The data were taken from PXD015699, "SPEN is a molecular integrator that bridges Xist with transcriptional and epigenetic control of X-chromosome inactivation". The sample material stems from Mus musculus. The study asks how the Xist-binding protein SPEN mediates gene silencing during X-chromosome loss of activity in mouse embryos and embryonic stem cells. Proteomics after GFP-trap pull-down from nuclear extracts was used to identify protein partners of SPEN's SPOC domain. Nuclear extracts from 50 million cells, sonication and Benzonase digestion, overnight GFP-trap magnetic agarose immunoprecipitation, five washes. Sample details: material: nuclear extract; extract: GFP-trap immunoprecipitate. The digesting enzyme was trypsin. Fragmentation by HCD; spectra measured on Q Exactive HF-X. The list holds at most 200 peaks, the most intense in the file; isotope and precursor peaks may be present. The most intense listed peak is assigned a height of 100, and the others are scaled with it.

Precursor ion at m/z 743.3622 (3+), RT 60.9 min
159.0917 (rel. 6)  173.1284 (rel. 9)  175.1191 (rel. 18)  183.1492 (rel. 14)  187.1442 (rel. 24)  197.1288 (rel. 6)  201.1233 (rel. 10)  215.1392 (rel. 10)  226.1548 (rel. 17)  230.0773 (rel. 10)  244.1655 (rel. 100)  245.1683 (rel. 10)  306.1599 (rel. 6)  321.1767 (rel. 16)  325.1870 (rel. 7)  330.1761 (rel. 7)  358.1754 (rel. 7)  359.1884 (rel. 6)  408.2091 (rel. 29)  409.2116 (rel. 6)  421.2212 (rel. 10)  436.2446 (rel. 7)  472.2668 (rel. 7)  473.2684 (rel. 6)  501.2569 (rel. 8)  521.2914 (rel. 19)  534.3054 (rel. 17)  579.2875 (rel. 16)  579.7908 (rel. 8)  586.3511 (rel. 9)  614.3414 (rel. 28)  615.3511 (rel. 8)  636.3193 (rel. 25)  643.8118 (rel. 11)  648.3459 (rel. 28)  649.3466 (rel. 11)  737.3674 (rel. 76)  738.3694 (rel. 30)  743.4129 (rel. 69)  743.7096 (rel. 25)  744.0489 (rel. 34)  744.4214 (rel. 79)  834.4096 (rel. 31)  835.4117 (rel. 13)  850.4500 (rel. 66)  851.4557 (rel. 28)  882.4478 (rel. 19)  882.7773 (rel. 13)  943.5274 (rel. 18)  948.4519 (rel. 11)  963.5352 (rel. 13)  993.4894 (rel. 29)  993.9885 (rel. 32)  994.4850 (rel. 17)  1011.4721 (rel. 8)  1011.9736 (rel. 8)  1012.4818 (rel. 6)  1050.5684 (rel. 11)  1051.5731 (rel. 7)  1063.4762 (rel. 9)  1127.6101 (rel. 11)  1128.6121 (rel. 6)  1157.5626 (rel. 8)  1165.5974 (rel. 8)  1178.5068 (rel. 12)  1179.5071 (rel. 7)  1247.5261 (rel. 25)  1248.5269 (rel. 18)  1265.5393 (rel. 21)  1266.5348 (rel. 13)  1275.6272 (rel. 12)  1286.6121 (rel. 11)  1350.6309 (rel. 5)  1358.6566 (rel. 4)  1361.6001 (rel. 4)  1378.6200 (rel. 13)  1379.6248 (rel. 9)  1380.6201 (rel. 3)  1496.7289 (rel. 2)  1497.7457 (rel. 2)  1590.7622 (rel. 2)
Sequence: RYTLNADNDDSLLTDISSSK
Estimated probability: 99%
PTMs: none
Molecular formula: C92H150N26O38
Backbone bonds with an ion: 14 of 19
Measured neutral mass: 2227.065 Da
Residues whose order the peaks leave open: R1-T3, A6-D7, S18-K20
Fragment matches:
y7	737.3674
y8	850.4500
b7	834.4096
y7+i	738.3694
y4	408.2091
y8+i	851.4557
b5	648.3459
y6	636.3193
b11-H2O	1247.5261
internal TL-CO	187.1442
b11	1265.5393
y5	521.2914
b11-H2O+i	1248.5269
b4	534.3054
y3	321.1767
b11+i	1266.5348
b7+i	835.4117
b12	1378.6200
y9	963.5352
b10	1178.5068
y10	1050.5684
b5+i	649.3466
b8	948.4519
internal SL	201.1233
internal TL	215.1392
b3	421.2212
internal DN	230.0773
b12+i	1379.6248
b9	1063.4762
internal SL-CO	173.1284
y11	1165.5974
b10+i	1179.5071
y10+i	1051.5731
y4+i	409.2116
internal TL-H2O	197.1288
a12	1350.6309
b12-NH3	1361.6001
b12+2i	1380.6201
Probable co-eluting peptide: SRAWLKEGGGDEPLNFLDPK (3+, m/z 743.72): y2 244.1655, b4 501.2569, b5 614.3414, y8 943.5274, b11 1157.5626, b12 1286.6121, y13 1358.6566